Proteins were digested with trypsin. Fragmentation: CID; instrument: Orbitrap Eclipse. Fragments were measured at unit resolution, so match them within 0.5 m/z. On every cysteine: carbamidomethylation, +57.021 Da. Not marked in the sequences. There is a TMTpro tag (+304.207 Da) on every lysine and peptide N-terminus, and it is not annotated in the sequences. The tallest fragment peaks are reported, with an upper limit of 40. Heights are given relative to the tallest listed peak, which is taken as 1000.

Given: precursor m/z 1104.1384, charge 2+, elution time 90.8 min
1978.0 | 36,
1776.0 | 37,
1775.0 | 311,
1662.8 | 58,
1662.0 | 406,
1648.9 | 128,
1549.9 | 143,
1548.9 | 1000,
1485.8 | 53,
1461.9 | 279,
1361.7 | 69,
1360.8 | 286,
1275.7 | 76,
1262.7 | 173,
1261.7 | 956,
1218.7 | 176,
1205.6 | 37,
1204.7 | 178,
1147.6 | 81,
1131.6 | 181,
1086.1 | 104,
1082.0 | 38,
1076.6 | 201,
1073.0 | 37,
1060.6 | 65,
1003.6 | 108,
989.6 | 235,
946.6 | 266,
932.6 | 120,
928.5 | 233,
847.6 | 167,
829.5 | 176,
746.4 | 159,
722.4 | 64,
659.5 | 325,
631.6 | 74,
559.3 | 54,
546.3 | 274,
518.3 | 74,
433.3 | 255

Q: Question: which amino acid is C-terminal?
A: Arginine [R].

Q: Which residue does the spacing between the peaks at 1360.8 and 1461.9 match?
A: Peak-to-peak difference 101.1; matches threonine (T), residue mass 101.0.

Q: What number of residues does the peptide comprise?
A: Its length is 19 residues.

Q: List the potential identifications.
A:
- QLISTVGGASGPLYGTLLR: very high, 99%

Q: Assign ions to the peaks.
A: [(433.3, "b1"), (518.3, "a2"), (546.3, "b2"), (559.3, "y5"), (659.5, "b3"), (722.4, "y6"), (746.4, "b4"), (829.5, "b5-H2O"), (847.6, "b5"), (928.5, "b6-H2O"), (932.6, "y8"), (946.6, "b6"), (989.6, "y9"), (1003.6, "b7"), (1060.6, "b8"), (1076.6, "y10"), (1131.6, "b9"), (1147.6, "y11"), (1204.7, "y12"), (1205.6, "y12 iso1"), (1218.7, "b10"), (1261.7, "y13"), (1262.7, "y13 iso1"), (1275.7, "b11"), (1360.8, "y14"), (1361.7, "y14 iso1"), (1461.9, "y15"), (1485.8, "b13"), (1548.9, "y16"), (1549.9, "y16 iso1"), (1648.9, "b14"), (1662.0, "y17"), (1662.8, "y17 iso1"), (1775.0, "y18"), (1776.0, "y18 iso1")]

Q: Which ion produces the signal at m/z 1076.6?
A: mz=1076.6; ion=y10; description=the last 10 residues (SGPLYGTLLR), charge 1+